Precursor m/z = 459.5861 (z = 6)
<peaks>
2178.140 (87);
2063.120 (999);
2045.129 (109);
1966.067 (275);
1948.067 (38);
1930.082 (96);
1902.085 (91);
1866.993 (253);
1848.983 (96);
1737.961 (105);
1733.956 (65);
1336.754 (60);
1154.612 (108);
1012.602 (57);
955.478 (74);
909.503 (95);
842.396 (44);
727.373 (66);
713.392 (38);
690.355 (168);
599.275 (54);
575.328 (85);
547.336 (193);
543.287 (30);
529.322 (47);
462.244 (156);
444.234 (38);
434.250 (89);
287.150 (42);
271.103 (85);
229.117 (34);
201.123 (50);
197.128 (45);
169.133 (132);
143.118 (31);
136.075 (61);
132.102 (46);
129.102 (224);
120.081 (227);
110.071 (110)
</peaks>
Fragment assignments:
- y2+, 271.103
- y5+, 599.275
- y6+, 727.373
- y7+, 842.396
- y8+, 955.478
- y10+, 1154.612
- y15+, 1737.961
- y16+, 1866.993
- y17+, 1966.067
- y18+, 2063.120
- y19+, 2178.140
- b4+, 462.244
- b5+, 575.328
- b6+, 690.355
- y16-H2O+, 1848.983
- y17-H2O+, 1948.067
- b2-NH3+, 287.150
- b4-H2O+, 444.234
- a4+, 434.250
- a5+, 547.336
- PV-CO internal, 169.133
- PV internal, 197.128
- LD-CO internal, 201.123
- LD internal, 229.117
- imm H, 110.071
- imm F, 120.081
Sequence: FRGTLDPVEKALRDAKLDKSQIHD, probability 99%
PTMs: none; Formula: C120H198N36O38; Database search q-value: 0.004; Protein's organism: Mus musculus; Observed mass: 2751.473 Da; Stretches of unproven order: F1-T4, K10-D14, A15-K16, S20-I22, H23-D24

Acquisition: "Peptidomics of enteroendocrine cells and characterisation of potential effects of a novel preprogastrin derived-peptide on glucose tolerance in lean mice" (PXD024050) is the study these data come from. Organism(s): Mus musculus. The peptides were analyzed without enzymatic digestion. Acquired on Q Exactive.